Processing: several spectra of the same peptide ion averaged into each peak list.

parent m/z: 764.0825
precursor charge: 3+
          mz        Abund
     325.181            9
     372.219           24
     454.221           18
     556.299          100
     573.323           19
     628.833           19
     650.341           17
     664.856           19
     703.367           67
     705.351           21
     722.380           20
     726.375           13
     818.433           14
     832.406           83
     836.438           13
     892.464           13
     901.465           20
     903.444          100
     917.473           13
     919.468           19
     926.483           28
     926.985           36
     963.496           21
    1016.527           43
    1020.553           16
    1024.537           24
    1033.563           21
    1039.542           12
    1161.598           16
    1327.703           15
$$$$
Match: EIPVPLNEAPTLLAEFPSPQK (99%)
Matched intensity: 73%
Bond coverage: 11 of 20
Order not shown by the fragments: E1-I2, P3-V4, P5-E8, P10-T11, P17-S18, P19-K21
Peak labels: y3+ = 372.219, y5+ = 556.299, y6+ = 703.367, y7+ = 832.406, y8+ = 903.444, y9+ = 1016.527, y12+ = 1327.703, y17++ = 926.483, y19++ = 1024.537, b8+ = 892.464, b9+ = 963.496, b11+ = 1161.598, y17-H2O++ = 917.473, internal PLN = 325.181, internal PLNE = 454.221, internal PVPLNE = 650.341, y17++ 13C = 926.985

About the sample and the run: In terms of species, the sample is from Zea mays. Fragmented by CID.